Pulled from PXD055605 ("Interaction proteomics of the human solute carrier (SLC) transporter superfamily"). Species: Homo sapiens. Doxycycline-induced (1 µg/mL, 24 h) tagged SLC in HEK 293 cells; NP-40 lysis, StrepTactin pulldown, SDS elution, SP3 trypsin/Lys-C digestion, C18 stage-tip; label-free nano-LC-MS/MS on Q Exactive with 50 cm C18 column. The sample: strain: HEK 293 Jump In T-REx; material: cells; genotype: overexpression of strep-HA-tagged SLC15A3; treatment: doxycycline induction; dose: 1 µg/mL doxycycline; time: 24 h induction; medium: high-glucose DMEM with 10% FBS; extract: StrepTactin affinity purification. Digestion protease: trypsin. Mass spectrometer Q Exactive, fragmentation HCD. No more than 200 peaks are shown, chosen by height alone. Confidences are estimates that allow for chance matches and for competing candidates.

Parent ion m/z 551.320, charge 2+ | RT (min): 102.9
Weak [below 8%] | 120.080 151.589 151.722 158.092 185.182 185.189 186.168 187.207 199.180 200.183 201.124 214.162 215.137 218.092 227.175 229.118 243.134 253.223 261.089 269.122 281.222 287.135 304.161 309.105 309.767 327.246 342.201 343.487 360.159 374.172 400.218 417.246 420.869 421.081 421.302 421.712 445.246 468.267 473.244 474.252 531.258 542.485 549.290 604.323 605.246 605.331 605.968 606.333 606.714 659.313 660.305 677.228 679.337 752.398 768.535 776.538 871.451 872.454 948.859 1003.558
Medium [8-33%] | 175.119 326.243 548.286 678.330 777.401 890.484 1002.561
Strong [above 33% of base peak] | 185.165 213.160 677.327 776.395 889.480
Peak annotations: 175.119: y1+, 304.161: y2+, 417.246: y3+, 548.286: y4+, 677.327: y5+, 776.395: y6+, 889.480: y7+, 445.246: y7++, 1002.561: y8+, 213.160: b2+, 326.243: b3+, 158.092: y1-NH3+, 287.135: y2-NH3+, 400.218: y3-NH3+, 531.258: y4-NH3+, 659.313: y5-H2O+, 660.305: y5-NH3+, 872.454: y7-NH3+, 185.165: a2+, 199.180: internal LL-CO, 201.124: internal VE-CO, 215.137: internal LE-CO, 227.175: internal LL, 229.118: internal VE, 243.134: internal LE, 261.089: internal EM, 342.201: internal LVE, 360.159: internal VEM, 374.172: internal EML, 473.244: internal LVEM, 186.168: a2+ isotope, 200.183: internal LL-CO isotope, 214.162: b2+ isotope, 327.246: b3+ isotope, 474.252: internal LVEM isotope, 549.290: y4+ isotope, 678.330: y5+ isotope, 679.337: y5+ 2nd isotope, 777.401: y6+ isotope, 890.484: y7+ isotope, 1003.558: y8+ isotope
Best candidate: VLLVEMLER (very strong, 99%)
Chemical formula: C49H88N12O14S; Monoisotopic mass: 1100.6264 Da; Share of listed intensity explained: 92%; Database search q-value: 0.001; Protein: Solute carrier family 15 member 3 (SLC15A3, Q8IY34); Protein positions: 38-46; Protein's organism: Homo sapiens; Measured neutral mass: 1100.625 Da; Cleavage: one end was not made by the enzyme; Order taken from the database: none